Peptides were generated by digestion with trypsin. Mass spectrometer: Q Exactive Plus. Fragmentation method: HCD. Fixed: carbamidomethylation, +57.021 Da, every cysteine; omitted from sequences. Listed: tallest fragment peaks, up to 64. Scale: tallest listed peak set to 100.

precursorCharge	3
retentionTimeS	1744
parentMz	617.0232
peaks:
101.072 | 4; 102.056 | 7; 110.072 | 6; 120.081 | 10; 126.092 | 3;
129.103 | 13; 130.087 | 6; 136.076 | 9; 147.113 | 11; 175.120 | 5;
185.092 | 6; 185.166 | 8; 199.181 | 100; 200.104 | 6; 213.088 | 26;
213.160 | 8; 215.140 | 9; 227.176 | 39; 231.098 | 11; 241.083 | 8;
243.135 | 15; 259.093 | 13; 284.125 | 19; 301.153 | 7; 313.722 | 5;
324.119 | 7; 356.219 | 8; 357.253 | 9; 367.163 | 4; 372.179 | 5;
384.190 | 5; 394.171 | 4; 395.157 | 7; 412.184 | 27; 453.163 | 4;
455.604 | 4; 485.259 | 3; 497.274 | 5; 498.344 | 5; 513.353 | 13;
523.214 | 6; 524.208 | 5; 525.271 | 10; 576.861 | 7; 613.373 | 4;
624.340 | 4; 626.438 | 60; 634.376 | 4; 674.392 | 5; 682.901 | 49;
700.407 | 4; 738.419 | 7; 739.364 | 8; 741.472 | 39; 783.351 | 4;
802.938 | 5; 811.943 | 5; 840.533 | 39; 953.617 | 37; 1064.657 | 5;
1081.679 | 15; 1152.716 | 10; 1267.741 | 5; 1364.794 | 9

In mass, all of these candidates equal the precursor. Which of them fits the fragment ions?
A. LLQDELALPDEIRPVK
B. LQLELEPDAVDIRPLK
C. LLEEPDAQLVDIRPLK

Answer: C, LLEEPDAQLVDIRPLK.

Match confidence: 99%
Fragment matches: 199.181 -> a_2 | 626.438 -> y_5 | 682.901 -> y_12^2 | 227.176 -> b_2 | 840.533 -> y_7 | 953.617 -> y_8 | 412.184 -> int PDAQ | 213.088 -> int PD | 284.125 -> int PDA | 1081.679 -> y_9 | 243.135 -> int LE | 129.103 -> y_1-H2O | 259.093 -> int EE | 513.353 -> y_4 | 231.098 -> int EE-CO | 147.113 -> y_1 | 1152.716 -> y_10 | 525.271 -> int PDAQL | 215.140 -> int LE-CO | 1364.794 -> y_12 | 357.253 -> y_3 | 213.160 -> int LV | 241.083 -> int EE-H2O | 185.166 -> int LV-CO | 356.219 -> b_3 | 576.861 -> y_10^2 | 102.056 -> imm E | 200.104 -> int AQ | 130.087 -> y_1-NH3 | 185.092 -> int PD-CO | 1267.741 -> y_11 | 811.943 -> y_14^2 | 372.179 -> int LEE | 674.392 -> y_12-NH3^2 | 802.938 -> y_14-H2O^2 | 313.722 -> y_5^2 | 1064.657 -> y_9-NH3 | 101.072 -> imm Q | 624.340 -> int PDAQLV | 634.376 -> y_11^2 | 485.259 -> b_4